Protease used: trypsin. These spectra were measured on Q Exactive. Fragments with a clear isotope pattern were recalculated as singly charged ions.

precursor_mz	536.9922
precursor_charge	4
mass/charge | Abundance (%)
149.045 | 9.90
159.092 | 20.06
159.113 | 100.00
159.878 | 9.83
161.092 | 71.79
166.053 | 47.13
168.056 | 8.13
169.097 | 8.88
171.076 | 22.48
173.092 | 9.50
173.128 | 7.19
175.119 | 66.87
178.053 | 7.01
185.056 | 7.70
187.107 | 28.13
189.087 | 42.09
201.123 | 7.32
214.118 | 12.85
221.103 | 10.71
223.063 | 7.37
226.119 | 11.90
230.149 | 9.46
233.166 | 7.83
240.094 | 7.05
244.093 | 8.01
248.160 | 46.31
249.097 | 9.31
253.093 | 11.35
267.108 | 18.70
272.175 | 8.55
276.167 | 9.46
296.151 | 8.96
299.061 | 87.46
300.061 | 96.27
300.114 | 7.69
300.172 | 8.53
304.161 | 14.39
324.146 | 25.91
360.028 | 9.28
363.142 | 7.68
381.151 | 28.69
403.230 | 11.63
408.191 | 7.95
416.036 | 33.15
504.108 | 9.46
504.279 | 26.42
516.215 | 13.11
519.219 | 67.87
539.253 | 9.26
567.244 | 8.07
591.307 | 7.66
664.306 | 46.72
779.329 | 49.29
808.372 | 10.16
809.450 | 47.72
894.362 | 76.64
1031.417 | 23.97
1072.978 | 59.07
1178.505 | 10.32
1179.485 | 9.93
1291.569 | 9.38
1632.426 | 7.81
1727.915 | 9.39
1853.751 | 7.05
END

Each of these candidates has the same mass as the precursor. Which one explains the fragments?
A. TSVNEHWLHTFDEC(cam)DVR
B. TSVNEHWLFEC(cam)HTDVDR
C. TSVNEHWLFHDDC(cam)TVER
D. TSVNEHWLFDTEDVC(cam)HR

C
Compare the matched b and y ions: 4 for A, 6 for B, 12 for C and 6 for D.

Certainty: 0.99
Peak labels: {"immonium W": 159.09, "a2+": 161.09, "b2-H2O+": 171.08, "y1+": 175.12, "b2+": 189.09, "y2+": 304.16, "y5-NH3++": 324.15, "int(NEH-H2O)": 363.14, "int(NEH)": 381.15, "y3+": 403.23, "y4+": 504.28, "y8++": 516.22, "y5+": 664.31, "y6+": 779.33, "y7+": 894.36, "y8+": 1031.42, "precursor++": 1072.98, "y9+": 1178.51, "y10+": 1291.57}